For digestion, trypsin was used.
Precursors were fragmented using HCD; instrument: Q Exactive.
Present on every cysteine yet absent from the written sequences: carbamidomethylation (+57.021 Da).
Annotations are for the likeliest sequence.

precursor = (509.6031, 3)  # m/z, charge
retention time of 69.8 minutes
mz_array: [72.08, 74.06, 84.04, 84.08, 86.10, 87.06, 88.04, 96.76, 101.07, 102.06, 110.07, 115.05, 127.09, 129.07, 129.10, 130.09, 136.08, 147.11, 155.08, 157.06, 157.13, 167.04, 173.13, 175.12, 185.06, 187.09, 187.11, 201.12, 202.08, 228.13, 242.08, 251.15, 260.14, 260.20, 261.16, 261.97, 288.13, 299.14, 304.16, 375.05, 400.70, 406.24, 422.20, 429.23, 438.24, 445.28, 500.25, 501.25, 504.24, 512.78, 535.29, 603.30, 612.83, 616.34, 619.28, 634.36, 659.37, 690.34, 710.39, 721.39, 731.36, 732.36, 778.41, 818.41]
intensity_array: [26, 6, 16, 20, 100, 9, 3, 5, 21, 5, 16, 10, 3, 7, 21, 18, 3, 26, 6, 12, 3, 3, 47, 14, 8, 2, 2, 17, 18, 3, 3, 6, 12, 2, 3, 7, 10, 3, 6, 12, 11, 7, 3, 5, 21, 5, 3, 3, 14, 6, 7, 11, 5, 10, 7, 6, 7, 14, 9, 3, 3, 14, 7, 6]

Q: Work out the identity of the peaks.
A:
y1 +K 147.11
y1^2 74.06
y2 +I 260.20
y4 +NA 445.28
y6 +HQ 710.39
y9^2 +NSI 512.78
y11^2 +SL 612.83
b2 +SN 202.08
y1-H2O 129.10
y1-NH3 130.09
b2-NH3 185.06
Imm-Q-NH3 84.04
Imm-K-NH3 84.08
Imm-L/I 86.10
Imm-N 87.06
Imm-Q 101.07
Imm-H 110.07

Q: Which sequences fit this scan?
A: SNTSLNSIHQNAIK
Chance of being right: 99%
Close rivals: none
Another precursor seems to contribute: SGPGSVLM[Oxidation]QK (2+), giving b4 299.14, y3 422.20, y4 535.29, y5 634.36, y6 721.39, y7 778.41